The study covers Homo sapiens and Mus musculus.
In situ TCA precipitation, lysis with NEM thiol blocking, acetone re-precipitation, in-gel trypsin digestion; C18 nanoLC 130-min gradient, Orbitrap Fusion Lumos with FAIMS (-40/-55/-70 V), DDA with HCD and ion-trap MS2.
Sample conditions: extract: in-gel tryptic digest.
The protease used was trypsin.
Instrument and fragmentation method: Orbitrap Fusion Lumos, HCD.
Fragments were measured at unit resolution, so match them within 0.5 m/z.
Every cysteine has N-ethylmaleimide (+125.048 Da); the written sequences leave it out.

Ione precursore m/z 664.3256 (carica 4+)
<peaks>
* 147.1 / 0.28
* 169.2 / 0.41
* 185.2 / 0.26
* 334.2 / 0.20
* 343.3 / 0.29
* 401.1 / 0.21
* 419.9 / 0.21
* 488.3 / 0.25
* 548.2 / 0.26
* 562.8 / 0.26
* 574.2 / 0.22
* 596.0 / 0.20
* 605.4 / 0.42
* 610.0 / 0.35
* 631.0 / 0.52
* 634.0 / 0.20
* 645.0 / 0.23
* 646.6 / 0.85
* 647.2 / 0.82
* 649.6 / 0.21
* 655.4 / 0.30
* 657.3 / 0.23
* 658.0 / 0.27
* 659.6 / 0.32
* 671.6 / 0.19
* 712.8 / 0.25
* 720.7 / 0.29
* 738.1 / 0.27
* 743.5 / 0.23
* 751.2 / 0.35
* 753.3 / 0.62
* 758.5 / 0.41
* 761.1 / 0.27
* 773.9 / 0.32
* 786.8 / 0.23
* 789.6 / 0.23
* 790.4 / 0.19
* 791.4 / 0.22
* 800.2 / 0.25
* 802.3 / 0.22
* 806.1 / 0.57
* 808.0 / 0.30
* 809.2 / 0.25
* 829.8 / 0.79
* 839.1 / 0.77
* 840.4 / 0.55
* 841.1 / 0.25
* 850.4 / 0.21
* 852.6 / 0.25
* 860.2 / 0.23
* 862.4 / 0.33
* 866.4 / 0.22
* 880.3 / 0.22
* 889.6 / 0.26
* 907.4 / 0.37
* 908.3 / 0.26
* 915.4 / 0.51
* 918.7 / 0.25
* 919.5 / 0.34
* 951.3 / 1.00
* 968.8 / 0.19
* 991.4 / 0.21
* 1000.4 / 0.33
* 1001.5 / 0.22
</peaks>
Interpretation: APAGMQVVSHGDERPAWLM(+15.99)SETLR
Match confidence: 99%
Mods: oxidation on M19
Chemical formula: C113H180N34O36S2
Calculated mass: 2653.2741 Da
Precursor error: -0.3 ppm
Matched intensity: 26%
Backbone bonds with an ion: 8 of 23
Observed mass: 2653.273 Da
Peak annotations:
169.2,b2
605.4,y5
655.4,b7
753.3,y12(2+)
806.1,y21(3+)
829.8,y22(3+)
839.1,y14(2+)
907.4,y15(2+)
951.3,y16(2+)
1000.4,y17(2+)